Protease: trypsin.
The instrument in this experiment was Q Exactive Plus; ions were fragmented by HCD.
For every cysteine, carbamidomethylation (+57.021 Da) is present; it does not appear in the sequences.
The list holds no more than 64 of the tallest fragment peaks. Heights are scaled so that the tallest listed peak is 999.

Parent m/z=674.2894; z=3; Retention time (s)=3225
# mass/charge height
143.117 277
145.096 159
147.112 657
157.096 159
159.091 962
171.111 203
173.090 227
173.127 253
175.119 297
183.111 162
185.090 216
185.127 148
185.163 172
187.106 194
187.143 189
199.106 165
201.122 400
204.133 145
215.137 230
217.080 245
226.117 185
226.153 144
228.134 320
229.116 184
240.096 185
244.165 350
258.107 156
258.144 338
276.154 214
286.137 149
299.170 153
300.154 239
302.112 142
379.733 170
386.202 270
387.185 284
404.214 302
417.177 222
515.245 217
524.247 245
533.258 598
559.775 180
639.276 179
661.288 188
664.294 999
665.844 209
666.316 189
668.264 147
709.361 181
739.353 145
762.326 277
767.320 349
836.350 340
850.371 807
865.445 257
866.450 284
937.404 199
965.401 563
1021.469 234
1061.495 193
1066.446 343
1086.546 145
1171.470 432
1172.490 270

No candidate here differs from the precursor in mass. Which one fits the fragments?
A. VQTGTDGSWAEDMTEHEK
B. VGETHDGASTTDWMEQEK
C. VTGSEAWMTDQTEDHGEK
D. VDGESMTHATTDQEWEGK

B, VGETHDGASTTDWMEQEK. Matched b and y ions: 4 for A, 15 for B, 4 for C and 2 for D.

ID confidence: secure
Assignments: 147.11 (y(1)+); 157.10 (b(2)+); 159.09 (imm(W)); 217.08 (internal TD); 240.10 (internal EQ-H2O); 258.11 (internal EQ); 258.14 (a(3)+); 276.15 (y(2)+); 286.14 (b(3)+); 302.11 (internal DW); 386.20 (y(3)-H2O+); 387.19 (b(4)+); 404.21 (y(3)+); 417.18 (y(6)-NH3++); 515.25 (y(4)-H2O+); 524.25 (b(5)+); 533.26 (y(4)+); 639.28 (b(6)+); 664.29 (y(5)+); 767.32 (b(8)+); 836.35 (b(9)-H2O+); 850.37 (y(6)+); 937.40 (b(10)-H2O+); 965.40 (y(7)+); 1066.45 (y(8)+); 1171.47 (b(12)+)